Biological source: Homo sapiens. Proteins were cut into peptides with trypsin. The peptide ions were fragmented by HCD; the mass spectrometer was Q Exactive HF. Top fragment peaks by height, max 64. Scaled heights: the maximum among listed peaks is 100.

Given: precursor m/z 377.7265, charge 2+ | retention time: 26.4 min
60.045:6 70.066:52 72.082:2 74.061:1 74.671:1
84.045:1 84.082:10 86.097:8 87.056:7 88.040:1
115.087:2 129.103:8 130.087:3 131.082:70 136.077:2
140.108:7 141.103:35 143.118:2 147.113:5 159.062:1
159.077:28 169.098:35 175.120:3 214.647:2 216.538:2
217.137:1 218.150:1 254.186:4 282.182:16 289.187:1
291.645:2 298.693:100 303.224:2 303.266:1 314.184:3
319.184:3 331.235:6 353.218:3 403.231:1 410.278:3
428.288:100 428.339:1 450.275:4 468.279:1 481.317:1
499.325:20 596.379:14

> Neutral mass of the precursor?
From (m/z − 1.00728) × 2 we get 753.438 Da.

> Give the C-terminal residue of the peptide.
It is lysine (K).

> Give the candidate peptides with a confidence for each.
SAPAPK[Propionyl]K
Confidence in the match: 90%

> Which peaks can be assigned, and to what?
- 60.045: a1
- 70.066: imm(P)
- 84.082: imm(K-NH3)
- 129.103: y1-H2O
- 130.087: y1-NH3
- 131.082: a2
- 141.103: int AP-CO
- 147.113: y1
- 159.077: b2
- 169.098: int AP
- 254.186: int PK[Propionyl]-CO
- 282.182: int PK[Propionyl]
- 298.693: y5²⁺
- 331.235: y2
- 353.218: int APK[Propionyl]
- 410.278: y3-H2O
- 428.288: y3
- 450.275: int PAPK[Propionyl]
- 481.317: y4-H2O
- 499.325: y4
- 596.379: y5